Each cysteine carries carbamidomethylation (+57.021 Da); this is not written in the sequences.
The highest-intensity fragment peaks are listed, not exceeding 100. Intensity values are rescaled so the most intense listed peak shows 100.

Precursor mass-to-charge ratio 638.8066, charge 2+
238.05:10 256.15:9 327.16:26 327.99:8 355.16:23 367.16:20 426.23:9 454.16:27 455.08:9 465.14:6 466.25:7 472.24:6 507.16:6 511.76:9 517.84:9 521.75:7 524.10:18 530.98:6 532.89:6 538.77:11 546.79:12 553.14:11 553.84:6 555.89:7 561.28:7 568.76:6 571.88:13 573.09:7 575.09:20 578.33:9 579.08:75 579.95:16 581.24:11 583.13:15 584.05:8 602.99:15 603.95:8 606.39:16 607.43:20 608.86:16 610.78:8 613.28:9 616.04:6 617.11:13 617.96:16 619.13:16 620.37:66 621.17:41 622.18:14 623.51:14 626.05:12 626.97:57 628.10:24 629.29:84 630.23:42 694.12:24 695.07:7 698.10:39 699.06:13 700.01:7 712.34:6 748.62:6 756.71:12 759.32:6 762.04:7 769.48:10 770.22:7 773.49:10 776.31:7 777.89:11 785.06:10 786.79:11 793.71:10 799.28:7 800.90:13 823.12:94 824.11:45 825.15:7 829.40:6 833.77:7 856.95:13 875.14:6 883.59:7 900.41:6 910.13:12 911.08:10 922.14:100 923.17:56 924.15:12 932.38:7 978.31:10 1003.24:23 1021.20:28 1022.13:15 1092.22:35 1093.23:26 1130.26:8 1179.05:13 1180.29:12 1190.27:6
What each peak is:
367.16	y3+ +GYK
579.08	y5+ +PD
694.12	y6+ +D
823.12	y7+ +E
922.14	y8+ +V
1021.20	y9+ +V
1092.22	y10+ +A
546.79	y10++
355.16	b4+
454.16	b5+ +V
583.13	b6+ +E
698.10	b7+ +D
910.13	b9+ +PD
1130.26	b11+ +GY
465.14	y4-NH3+
1003.24	y9-H2O+
238.05	b3-H2O+
455.08	b5+ iso1
579.95	y5+ iso1
695.07	y6+ iso1
699.06	b7+ iso1
824.11	y7+ iso1
923.17	y8+ iso1
1022.13	y9+ iso1
1093.23	y10+ iso1
Potential peptides:
- PSAVVEDPDGYK - 0.99
Modified residues: none
Elemental formula: C56H85N13O21
Precursor mass error: +0.3 ppm
Share of listed intensity explained: 43%
Backbone bonds with an ion: 8 of 11
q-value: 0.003
Protein match: lactoylglutathione lyase (KP509_31G063600, A0A8T2QYQ6)
Species: Ceratopteris richardii
Precursor neutral mass: 1275.599 Da

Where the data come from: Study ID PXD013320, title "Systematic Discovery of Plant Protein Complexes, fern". The sample derives from Ceratopteris richardii. Experimental condition: run type: fraction series; material: frond extract; extract: native extract, size exclusion chromatography. Peptides were produced with trypsin as the protease. MS instrument: Orbitrap Fusion. Low-resolution MS/MS; allow 0.5 m/z on fragment masses.